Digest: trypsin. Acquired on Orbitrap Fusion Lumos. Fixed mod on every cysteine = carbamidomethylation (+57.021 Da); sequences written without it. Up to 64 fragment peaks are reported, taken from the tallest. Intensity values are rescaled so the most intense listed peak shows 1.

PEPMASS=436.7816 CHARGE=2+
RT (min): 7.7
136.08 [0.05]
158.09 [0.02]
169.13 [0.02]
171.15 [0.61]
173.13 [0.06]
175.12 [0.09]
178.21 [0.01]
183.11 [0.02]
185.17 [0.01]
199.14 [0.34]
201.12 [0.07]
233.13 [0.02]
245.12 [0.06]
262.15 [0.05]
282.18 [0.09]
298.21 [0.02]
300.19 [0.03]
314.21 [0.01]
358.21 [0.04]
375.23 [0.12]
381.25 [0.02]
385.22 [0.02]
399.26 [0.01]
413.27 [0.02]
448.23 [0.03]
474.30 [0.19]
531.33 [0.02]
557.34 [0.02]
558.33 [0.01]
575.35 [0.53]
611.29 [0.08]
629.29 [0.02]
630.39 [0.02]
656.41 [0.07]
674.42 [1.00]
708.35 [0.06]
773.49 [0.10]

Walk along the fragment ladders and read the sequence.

Precursor: m/z 436.7816; charge: 2+; neutral mass: 871.549 Da.

Reading from the C-terminal end, the y series starts at water plus a proton (19.018):
y1 175.12: +156.10 = R
y2 262.15: +87.03 = S
y3 375.23: +113.08 = L/I
y4 474.30: +99.07 = V
y5 575.35: +101.05 = T
y6 674.42: +99.07 = V
y7 773.49: +99.07 = V
The gap from the last y ion to the whole peptide (MH+) is 99.07, which corresponds to V

Here is the b series, read from the N-terminus and starting from a proton (1.007):
b2 199.14: +198.13 = possibly V + V
b3 298.21: +99.07 = V
b4 399.26: +101.05 = T

It matches VVVTVISR, which is 871.549 Da by calculation. The masses do not tell L from I, so that choice is not read from the ladders.

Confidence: 99%
Interpreted peaks: y1 = 175.12 | y2 = 262.15 | y3 = 375.23 | y4 = 474.30 | y5 = 575.35 | y6 = 674.42 | y7 = 773.49 | b2 = 199.14 | b3 = 298.21 | b4 = 399.26 | y1-NH3 = 158.09 | y2-NH3 = 245.12 | y3-NH3 = 358.21 | y5-H2O = 557.34 | y5-NH3 = 558.33 | y6-H2O = 656.41 | b4-H2O = 381.25 | a2 = 171.15 | int(VT-CO) = 173.13 | int(VT-H2O) = 183.11 | int(VT) = 201.12 | int(VVT-H2O) = 282.18 | int(VVT) = 300.19 | int(TVI) = 314.21 | int(VTVI) = 413.27